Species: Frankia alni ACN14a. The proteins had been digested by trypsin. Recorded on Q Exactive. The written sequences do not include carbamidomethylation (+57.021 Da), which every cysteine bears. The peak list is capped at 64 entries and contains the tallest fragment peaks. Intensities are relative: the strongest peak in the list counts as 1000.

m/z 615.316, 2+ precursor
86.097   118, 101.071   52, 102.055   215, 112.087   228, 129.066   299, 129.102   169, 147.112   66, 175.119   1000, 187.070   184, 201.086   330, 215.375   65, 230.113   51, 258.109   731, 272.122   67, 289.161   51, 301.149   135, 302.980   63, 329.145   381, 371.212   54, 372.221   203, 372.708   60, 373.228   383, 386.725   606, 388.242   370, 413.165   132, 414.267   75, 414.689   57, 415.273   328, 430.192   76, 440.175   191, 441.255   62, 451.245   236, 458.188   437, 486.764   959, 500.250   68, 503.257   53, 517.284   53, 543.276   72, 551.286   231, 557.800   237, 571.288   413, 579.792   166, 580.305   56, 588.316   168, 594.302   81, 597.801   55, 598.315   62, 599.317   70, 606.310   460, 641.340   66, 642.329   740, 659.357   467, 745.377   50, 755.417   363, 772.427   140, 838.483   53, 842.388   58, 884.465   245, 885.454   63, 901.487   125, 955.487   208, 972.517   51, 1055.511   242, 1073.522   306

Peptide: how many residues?
Residue count: 12.

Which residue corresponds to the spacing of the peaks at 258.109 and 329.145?
The gap comes to 71.036. The residue that fits is alanine (A), residue mass 71.037.

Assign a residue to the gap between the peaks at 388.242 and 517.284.
The interval measures 129.042 and matches glutamate (E), residue mass 129.043.

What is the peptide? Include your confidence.
AGEAEIAAEGRR [0.99]

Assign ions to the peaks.
175.119 is y1 | 388.242 is y3 | 517.284 is y4 | 588.316 is y5 | 659.357 is y6 | 386.725 is y7 2+ | 901.487 is y8 | 451.245 is y8 2+ | 972.517 is y9 | 486.764 is y9 2+ | 551.286 is y10 2+ | 579.792 is y11 2+ | 129.066 is b2 | 258.109 is b3 | 329.145 is b4 | 458.188 is b5 | 842.388 is b9 | 1055.511 is b11 | 371.212 is y3-NH3 | 642.329 is y6-NH3 | 755.417 is y7-NH3 | 884.465 is y8-NH3 | 955.487 is y9-NH3 | 440.175 is b5-H2O | 101.071 is a2 | 230.113 is a3 | 301.149 is a4 | 430.192 is a5 | 606.310 is prec-H2O 2+ | 187.070 is internal-GE | 201.086 is internal-EA | 272.122 is internal-AAE | 86.097 is imm. L/I | 102.055 is imm. E | 112.087 is imm. R-NH3

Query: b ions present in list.
b2, b3, b4, b5, b9 and b11.

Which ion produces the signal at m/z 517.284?
m/z 517.284 is labelled y4, which refers to the last 4 residues (EGRR), charge 1+.